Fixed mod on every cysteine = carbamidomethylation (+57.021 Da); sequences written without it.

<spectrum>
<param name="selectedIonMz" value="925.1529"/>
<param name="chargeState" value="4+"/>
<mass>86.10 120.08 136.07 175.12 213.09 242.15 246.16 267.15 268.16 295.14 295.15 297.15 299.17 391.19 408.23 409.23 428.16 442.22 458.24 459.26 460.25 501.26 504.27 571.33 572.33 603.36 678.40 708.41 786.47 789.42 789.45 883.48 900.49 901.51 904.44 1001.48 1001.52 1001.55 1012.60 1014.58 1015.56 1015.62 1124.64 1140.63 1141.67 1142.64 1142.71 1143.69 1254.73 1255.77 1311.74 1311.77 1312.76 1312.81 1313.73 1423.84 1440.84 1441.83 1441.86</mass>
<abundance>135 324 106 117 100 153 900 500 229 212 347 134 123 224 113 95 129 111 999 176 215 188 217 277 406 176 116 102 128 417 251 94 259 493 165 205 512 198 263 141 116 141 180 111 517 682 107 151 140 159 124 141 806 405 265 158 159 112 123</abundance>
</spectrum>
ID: NGDGFVDQDEYIADMFSHEENGPEPDWVLSER, probability 0.60 or another sequence or form, probability 0.40
Precursor neutral mass: 3696.582 Da
Ions assigned: 175.12: y1 | 391.19: y3 | 504.27: y4 | 789.42: y6 | 904.44: y7 | 1001.52: y8 | 501.26: y8^2 | 86.10: imm L/I | 120.08: imm F | 136.07: imm Y

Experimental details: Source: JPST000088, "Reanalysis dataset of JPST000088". Species of origin: Homo sapiens. Cleavage enzyme: trypsin. The mass spectrometer was TripleTOF 5600.